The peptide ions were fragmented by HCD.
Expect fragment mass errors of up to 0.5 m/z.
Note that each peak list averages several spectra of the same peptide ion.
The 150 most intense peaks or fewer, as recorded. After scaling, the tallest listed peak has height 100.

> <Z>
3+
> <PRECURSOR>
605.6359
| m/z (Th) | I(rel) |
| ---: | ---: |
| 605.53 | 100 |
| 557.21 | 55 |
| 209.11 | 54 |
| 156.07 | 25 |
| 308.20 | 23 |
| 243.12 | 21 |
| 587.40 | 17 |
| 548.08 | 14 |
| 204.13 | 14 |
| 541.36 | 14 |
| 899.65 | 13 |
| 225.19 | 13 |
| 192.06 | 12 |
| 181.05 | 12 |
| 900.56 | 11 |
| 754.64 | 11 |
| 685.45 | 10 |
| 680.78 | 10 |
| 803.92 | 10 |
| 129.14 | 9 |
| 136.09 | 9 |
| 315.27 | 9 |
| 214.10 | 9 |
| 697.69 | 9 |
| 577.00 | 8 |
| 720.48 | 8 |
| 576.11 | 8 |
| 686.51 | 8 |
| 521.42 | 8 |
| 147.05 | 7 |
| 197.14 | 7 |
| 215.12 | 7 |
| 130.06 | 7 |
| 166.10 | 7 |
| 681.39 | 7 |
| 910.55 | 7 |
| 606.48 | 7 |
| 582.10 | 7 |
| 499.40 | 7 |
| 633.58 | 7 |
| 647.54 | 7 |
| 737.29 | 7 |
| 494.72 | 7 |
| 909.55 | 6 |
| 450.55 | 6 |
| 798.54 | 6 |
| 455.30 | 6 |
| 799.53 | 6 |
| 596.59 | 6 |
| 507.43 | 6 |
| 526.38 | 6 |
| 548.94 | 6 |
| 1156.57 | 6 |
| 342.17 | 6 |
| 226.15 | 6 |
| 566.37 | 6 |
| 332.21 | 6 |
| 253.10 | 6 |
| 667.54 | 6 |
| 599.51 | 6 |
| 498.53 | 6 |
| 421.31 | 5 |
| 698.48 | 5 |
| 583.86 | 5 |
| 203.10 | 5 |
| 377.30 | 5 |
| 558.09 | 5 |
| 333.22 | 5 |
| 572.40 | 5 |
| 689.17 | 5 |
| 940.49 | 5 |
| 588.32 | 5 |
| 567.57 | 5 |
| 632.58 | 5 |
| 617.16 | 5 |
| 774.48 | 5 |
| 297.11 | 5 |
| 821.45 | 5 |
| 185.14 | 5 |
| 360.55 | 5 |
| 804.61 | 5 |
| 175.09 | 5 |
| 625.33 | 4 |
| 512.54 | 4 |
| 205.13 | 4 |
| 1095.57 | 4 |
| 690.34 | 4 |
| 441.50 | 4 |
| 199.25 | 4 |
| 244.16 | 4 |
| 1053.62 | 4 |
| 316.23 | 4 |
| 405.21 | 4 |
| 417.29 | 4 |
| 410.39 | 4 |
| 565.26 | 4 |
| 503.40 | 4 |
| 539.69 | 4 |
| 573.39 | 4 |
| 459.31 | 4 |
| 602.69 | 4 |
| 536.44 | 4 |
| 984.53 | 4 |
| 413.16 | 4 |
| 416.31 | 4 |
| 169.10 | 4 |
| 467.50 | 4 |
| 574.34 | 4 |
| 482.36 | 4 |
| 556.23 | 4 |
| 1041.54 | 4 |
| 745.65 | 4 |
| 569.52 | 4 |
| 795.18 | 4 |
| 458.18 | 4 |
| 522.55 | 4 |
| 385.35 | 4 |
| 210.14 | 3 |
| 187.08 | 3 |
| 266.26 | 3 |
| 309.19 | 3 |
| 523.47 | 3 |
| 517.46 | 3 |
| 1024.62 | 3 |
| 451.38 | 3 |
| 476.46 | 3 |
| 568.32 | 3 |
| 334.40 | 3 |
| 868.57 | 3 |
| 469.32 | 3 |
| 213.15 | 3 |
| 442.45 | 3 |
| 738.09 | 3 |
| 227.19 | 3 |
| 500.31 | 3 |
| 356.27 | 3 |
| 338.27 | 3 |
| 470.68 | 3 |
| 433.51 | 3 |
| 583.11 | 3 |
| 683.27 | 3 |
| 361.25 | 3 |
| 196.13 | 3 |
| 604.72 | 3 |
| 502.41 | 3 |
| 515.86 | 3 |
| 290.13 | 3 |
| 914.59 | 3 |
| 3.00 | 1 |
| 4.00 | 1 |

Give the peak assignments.
m/z 156.07: y1
m/z 243.12: y2
m/z 342.17: y3
m/z 455.30: y4
m/z 720.48: y6
m/z 940.49: y8
m/z 1041.54: y9
m/z 521.42: y9²⁺
m/z 1156.57: y10
m/z 647.54: y11²⁺
m/z 754.64: y13²⁺
m/z 803.92: y14²⁺
m/z 209.11: b2
m/z 308.20: b3
m/z 421.31: b4
m/z 774.48: b7
m/z 1095.57: b10
m/z 617.16: b11²⁺
m/z 680.78: b12²⁺
m/z 737.29: b13²⁺
m/z 290.13: b3-H2O
m/z 181.05: a2
m/z 548.08: b10²⁺ or b15-H2O³⁺
m/z 136.09: Y immonium

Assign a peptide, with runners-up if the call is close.
AHVLTHDTGYHQLVSH
Probability: 99%
Next best: none

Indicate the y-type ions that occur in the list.
y1, y2, y3, y4, y6, y8, y9, y10, y11, y13 and y14.

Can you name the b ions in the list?
b2, b3, b4, b7, b10, b11, b12 and b13.